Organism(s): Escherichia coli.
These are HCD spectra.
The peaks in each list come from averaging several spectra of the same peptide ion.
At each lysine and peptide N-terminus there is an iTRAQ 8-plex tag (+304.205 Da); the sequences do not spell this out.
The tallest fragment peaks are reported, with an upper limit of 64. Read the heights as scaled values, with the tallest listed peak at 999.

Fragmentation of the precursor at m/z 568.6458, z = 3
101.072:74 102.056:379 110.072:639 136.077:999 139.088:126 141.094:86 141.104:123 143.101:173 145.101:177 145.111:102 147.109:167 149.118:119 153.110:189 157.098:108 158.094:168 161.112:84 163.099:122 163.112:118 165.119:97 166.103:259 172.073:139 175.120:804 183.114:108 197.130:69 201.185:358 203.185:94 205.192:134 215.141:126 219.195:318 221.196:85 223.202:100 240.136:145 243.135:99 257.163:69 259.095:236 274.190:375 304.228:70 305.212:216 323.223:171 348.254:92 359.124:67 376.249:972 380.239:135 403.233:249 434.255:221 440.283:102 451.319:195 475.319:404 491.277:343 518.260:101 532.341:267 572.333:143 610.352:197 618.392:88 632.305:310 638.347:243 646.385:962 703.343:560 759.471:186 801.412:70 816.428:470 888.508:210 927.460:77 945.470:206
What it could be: {"AVGNLELANDEVR": "99%"}
Modified residues: only the fixed ones
Chemical formula: C65[13C]7H122N21[15N]O25
Calculated mass: 1702.9157 Da
Matched intensity: 52%
Source protein: Stringent starvation protein B (sspB, P0AFZ3)
Residues: 59-71
Species: Escherichia coli
Stretches of unproven order: none
Ion assignments:
101.072 74 unknown
102.056 379 imm(E)
110.072 639 unknown
136.077 999 unknown
139.088 126 unknown
141.094 86 unknown
141.104 123 unknown
143.101 173 unknown
145.101 177 unknown
145.111 102 unknown
147.109 167 unknown
149.118 119 unknown
153.110 189 unknown
157.098 108 internal VG
158.094 168 y1-NH3
161.112 84 unknown
163.099 122 unknown
163.112 118 unknown
165.119 97 unknown
166.103 259 unknown
172.073 139 internal GN
175.120 804 y1
183.114 108 unknown
197.130 69 unknown
201.185 358 unknown
203.185 94 unknown
205.192 134 unknown
215.141 126 internal LE-CO
219.195 318 unknown
221.196 85 unknown
223.202 100 unknown
240.136 145 unknown
243.135 99 internal LE
257.163 69 y2-NH3
259.095 236 unknown
274.190 375 y2
304.228 70 unknown
305.212 216 whole tag
323.223 171 unknown
348.254 92 a1
359.124 67 internal NDE
376.249 972 b1
380.239 135 unknown
403.233 249 y3
434.255 221 unknown
440.283 102 unknown
451.319 195 unknown
475.319 404 b2
491.277 343 unknown
518.260 101 y4
532.341 267 b3
572.333 143 unknown
610.352 197 unknown
618.392 88 a4
632.305 310 y5
638.347 243 unknown
646.385 962 b4
703.343 560 y6
759.471 186 b5
801.412 70 unknown
816.428 470 y7
888.508 210 b6
927.460 77 y8-H2O
945.470 206 y8